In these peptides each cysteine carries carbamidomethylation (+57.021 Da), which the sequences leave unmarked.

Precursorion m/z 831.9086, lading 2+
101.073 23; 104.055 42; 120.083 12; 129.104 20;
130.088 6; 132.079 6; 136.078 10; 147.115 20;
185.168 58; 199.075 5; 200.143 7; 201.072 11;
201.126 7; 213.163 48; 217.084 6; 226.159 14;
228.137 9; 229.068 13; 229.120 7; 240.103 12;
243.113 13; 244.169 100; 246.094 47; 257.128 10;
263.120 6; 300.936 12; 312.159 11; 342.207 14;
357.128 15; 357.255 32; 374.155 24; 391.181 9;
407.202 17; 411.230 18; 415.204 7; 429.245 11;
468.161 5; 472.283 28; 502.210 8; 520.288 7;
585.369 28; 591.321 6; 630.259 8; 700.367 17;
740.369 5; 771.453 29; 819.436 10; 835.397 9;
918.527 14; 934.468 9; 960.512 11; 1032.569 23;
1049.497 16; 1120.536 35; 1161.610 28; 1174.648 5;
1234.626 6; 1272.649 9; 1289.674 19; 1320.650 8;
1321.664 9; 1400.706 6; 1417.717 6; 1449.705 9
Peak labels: 101.07 (Q immonium), 104.06 (M immonium), 120.08 (F immonium), 129.10 (y1-H2O+), 130.09 (y1-NH3+), 147.12 (y1+), 201.13 (LD-CO internal), 226.16 (y2-H2O+), 229.07 (b2-NH3+), 229.12 (LD internal), 243.11 (NQ internal), 244.17 (y2+), 246.09 (b2+), 257.13 (QQ internal), 342.21 (LDL internal), 357.13 (b3-NH3+), 357.26 (y3+), 374.16 (b3+), 415.20 (WLD internal), 472.28 (y4+), 502.21 (b4+), 585.37 (y5+), 700.37 (y11-H2O++), 771.45 (y6+), 918.53 (y7+), 1032.57 (y8+), 1161.61 (y9+), 1272.65 (y10-NH3+), 1289.67 (y10+), 1400.71 (y11-NH3+)
Likeliest peptide: MNQQENFWLDLPK
Chance of being right: 99%
Also possible: none close
Theoretical neutral mass: 1661.7872 Da
Mass error: +9.3 ppm
Intensity explained: 60%
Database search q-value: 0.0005
Precursor neutral mass: 1661.803 Da
Order not shown by the fragments: M1-N2

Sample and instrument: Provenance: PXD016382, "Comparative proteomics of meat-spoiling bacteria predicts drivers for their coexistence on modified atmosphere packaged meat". Experimental condition: material: bacterial cells; medium: meat simulation medium; time: exponential growth phase. Protease used: trypsin. MS2 spectra: HCD, acquired on Q Exactive HF-X.